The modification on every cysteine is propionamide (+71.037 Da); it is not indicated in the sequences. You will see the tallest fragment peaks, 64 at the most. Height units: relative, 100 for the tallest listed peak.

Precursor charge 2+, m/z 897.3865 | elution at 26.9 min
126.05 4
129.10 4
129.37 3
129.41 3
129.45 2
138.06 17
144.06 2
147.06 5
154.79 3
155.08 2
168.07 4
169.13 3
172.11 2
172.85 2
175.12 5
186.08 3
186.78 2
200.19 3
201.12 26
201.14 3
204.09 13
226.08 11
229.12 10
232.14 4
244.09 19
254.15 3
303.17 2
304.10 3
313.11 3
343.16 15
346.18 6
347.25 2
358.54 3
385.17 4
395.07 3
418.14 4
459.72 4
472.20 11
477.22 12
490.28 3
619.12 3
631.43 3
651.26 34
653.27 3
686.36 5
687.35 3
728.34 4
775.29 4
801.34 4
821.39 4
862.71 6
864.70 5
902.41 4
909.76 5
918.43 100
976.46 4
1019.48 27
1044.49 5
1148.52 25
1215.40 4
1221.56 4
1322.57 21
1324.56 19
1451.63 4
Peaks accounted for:
| m/z | ion |
|---|---|
| 175.12 | y1 +R |
| 232.14 | y2 +G |
| 346.18 | y3 +N |
| 477.22 | y4 +M |
| 651.26 | y5 +C |
| 821.39 | y7 +GI |
| 918.43 | y8 +P |
| 459.72 | y8(2+) |
| 1019.48 | y9 +T |
| 1148.52 | y10 +E |
| 1322.57 | y11 +C |
| 1451.63 | y12 +E |
| 229.12 | b2 +DI |
| 343.16 | b3 +N |
| 472.20 | b4 +E |
| 775.29 | b6 +CE |
| 653.27 | y11-NH3(2+) |
| 201.12 | a2 |
| 155.08 | internal-PG |
| 226.08 | internal-NE-H2O |
| 244.09 | internal-NE |
| 304.10 | internal-EC |
| 418.14 | internal-NEC |
Interpretation: DINECETPGICMNGR - confident
Modifications: only the fixed ones; Formula: C70H116N22O27S3; Calculated mass: 1792.7542 Da; Share of listed intensity explained: 67%; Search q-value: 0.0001; Source protein: Fibrillin-1 (FBN1, P35555); Residues: 613-627

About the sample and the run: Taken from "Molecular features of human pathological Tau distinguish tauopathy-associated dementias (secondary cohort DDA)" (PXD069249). The biological source of the sample is Homo sapiens. Brain homogenised, sarkosyl-insoluble fraction isolated, FASP digestion with trypsin, C18 desalting; nanoLC (120 min gradient, C18) on Q Exactive, label-free DDA with HCD. Recorded for this sample: material: brain tissue, Brodmann area 39; extract: sarkosyl-insoluble fraction; clinical group: progressive supranuclear palsy. Protein digestion was performed with trypsin. Precursors were fragmented using HCD; instrument: Q Exactive HF.